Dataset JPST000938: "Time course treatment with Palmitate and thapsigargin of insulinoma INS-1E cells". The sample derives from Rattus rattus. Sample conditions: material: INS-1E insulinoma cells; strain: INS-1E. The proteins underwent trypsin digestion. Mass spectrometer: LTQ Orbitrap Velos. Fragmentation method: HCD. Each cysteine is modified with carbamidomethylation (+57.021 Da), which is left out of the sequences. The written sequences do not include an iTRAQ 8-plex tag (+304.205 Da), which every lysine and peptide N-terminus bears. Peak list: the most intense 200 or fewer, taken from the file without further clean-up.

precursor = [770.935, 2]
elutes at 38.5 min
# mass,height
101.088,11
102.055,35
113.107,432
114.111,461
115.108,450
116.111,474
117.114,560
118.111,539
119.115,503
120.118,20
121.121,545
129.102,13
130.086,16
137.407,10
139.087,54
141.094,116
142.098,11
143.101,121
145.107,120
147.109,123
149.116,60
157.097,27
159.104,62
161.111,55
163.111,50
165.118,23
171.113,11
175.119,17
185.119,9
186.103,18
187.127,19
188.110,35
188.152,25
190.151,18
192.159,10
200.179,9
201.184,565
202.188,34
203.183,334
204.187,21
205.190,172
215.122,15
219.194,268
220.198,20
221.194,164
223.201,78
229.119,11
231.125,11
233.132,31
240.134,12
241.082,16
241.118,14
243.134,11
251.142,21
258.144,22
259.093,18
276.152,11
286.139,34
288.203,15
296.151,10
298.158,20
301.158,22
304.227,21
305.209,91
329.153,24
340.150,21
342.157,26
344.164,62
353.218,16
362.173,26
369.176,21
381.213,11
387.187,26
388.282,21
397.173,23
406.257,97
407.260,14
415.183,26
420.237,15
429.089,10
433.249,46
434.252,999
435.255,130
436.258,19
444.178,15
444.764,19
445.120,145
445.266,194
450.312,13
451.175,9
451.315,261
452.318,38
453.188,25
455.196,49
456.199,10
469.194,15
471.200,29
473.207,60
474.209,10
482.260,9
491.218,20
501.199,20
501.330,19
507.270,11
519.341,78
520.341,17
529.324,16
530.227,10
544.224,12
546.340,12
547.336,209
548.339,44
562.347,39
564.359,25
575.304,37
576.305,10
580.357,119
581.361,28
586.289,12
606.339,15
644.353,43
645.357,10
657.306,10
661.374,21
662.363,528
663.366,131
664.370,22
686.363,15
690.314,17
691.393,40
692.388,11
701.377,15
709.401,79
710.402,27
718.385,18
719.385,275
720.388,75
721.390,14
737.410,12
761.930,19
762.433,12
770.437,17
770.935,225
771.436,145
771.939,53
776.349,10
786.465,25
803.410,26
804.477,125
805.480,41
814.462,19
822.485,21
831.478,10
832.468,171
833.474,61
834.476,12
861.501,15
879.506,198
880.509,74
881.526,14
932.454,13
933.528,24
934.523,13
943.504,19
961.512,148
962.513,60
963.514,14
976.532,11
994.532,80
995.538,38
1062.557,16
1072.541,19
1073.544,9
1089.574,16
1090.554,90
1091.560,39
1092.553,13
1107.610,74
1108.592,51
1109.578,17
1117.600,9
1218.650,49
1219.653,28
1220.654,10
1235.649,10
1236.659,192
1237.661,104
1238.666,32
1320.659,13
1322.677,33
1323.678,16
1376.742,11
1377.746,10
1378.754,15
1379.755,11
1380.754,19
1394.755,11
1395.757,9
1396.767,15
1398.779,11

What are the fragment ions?
ion	m/z
y(1)	451.315
y(2)	580.357
y(3)	709.401
y(4)	822.485
y(5)	879.506
y(6)	994.532
y(7)	1107.610
b(1)	434.252
b(2)	547.336
b(3)	662.363
b(4)	719.385
b(5)	832.468
b(6)	961.512
b(7)	1090.554
y(2)-H2O	562.347
y(3)-H2O	691.393
y(4)-H2O	804.477
y(5)-H2O	861.501
b(2)-H2O	529.324
b(3)-H2O	644.353
b(4)-H2O	701.377
b(5)-H2O	814.462
b(6)-H2O	943.504
b(7)-H2O	1072.541
a(1)	406.257
a(2)	519.341
a(6)	933.528
a(7)	1062.557
precursor-H2O++	761.930
precursor++	770.935
int GL	171.113
int ID	229.119
int EE-H2O	241.082
int LE	243.134
int EE	259.093
int IDG	286.139
int DGLE	415.183
immonium E	102.055
tag ion	305.209
reporter ion	113.107
reporter ion	114.111
reporter ion	115.108
reporter ion	116.111
reporter ion	117.114
reporter ion	118.111
reporter ion	119.115
reporter ion	120.118
reporter ion	121.121
a(1) 13C	407.260
b(1) 13C	435.255
b(1) 13C2	436.258
y(1) 13C	452.318
a(2) 13C	520.341
b(2) 13C	548.339
y(2) 13C	581.361
b(3)-H2O 13C	645.357
b(3) 13C	663.366
b(3) 13C2	664.370
y(3)-H2O 13C	692.388
y(3) 13C	710.402
b(4) 13C	720.388
b(4) 13C2	721.390
precursor-H2O++ 13C	762.433
precursor++ 13C	771.436
precursor++ 13C2	771.939
y(4)-H2O 13C	805.480
b(5) 13C	833.474
b(5) 13C2	834.476
y(5) 13C	880.509
y(5) 13C2	881.526
a(6) 13C	934.523
b(6) 13C	962.513
b(6) 13C2	963.514
y(6) 13C	995.538
b(7)-H2O 13C	1073.544
b(7) 13C	1091.560
b(7) 13C2	1092.553

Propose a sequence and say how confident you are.
EIDGLEEK
Probability correct: 99%

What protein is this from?
Coiled-coil domain-containing protein 167 (Ccdc167, A0ABK0M027, Rattus norvegicus), residues 14 to 21.

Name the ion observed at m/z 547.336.
Peak m/z 547.336 -> b(2): the first 2 residues (EI), charge 1+.

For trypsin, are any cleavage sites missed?
Missed cleavages: none.